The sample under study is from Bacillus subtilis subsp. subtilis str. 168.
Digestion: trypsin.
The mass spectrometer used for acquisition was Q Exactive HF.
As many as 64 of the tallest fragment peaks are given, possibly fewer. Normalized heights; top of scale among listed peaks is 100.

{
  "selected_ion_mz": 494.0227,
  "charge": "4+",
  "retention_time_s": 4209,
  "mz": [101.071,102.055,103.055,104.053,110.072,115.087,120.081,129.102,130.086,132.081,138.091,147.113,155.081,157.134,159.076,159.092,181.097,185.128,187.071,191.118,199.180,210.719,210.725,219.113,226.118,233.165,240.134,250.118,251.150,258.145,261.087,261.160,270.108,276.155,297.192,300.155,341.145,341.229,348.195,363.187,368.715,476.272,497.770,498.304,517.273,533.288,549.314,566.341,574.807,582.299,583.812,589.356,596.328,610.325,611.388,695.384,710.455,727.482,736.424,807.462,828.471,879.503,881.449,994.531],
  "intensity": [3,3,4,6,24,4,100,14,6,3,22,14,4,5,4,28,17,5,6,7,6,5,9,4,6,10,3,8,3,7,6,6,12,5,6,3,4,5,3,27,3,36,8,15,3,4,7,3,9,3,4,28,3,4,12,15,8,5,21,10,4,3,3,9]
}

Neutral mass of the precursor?
First m/z − 1.00728, then × 4: 1972.062 Da.

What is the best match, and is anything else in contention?
LARPQEIADATAFLLSEK (prob. 99%)

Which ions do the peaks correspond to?
immonium Q = 101.071; immonium E = 102.055; immonium F = 120.081; y1-H2O = 129.102; y1-NH3 = 130.086; y1 = 147.113; a2 = 157.134; int. AD-CO = 159.076; b2 = 185.128; int. AD = 187.071; int. AF-CO = 191.118; int. AF = 219.113; int. PQ = 226.118; int. FL-CO = 233.165; y2-H2O = 258.145; int. FL = 261.160; y2 = 276.155; int. IAD = 300.155; b3 = 341.229; b6^2 = 348.195; y3 = 363.187; y6^2 = 368.715; y4 = 476.272; b9^2 = 497.770; b10^2 = 533.288; b5-NH3 = 549.314; b5 = 566.341; b11-H2O^2 = 574.807; b11^2 = 583.812; y5 = 589.356; b12-H2O^2 = 610.325; b6 = 695.384; y6 = 736.424; y7 = 807.462; b8 = 879.503; b9 = 994.531

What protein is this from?
Uncharacterized oxidoreductase YmfI (ymfI, O31767), residues 208 to 225.

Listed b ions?
b2, b3, b5, b6, b8, b9, b10 and b11.